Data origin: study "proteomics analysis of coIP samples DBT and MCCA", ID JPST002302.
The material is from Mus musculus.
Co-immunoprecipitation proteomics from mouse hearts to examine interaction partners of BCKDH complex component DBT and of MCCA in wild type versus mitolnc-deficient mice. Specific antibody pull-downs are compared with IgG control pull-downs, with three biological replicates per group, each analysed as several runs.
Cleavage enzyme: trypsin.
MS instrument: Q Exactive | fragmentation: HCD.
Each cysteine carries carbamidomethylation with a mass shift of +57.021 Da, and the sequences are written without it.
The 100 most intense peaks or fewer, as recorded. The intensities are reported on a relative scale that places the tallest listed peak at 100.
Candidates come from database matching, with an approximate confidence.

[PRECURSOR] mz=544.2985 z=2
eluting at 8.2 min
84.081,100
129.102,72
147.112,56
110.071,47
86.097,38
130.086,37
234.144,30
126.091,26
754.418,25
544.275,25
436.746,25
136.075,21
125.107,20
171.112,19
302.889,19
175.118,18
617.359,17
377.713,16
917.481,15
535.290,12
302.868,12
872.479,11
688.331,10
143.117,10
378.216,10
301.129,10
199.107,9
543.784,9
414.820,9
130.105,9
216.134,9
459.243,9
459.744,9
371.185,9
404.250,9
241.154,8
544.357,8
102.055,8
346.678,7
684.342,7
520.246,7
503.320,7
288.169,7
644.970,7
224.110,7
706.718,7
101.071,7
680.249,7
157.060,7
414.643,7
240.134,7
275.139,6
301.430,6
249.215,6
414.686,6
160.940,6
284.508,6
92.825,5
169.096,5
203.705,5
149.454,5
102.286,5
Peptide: [Acetyl]-KYHNVGLSK
Estimated probability: 80%
Alternatives: K[Acetyl]YHNVGLSK (prob. 5%)
Organism: Mus musculus; Precursor neutral mass: 1086.582 Da
Fragment matches for the first candidate: 84.081: imm(K-17), 86.097: imm(L/I), 110.071: imm(H), 129.102: y1-18, 130.086: y1-17, 130.105: y1-18 iso1, 136.075: imm(Y), 143.117: a1, 147.112: y1, 171.112: b1, 216.134: y2-18, 234.144: y2, 301.129: int YH, 371.185: b6(2+), 377.713: y7(2+), 378.216: y7(2+) iso1, 404.250: y4, 459.243: y8(2+), 459.744: y8(2+) iso1, 503.320: y5, 535.290: prec-18(2+), 617.359: y6, 684.342: b5, 754.418: y7, 917.481: y8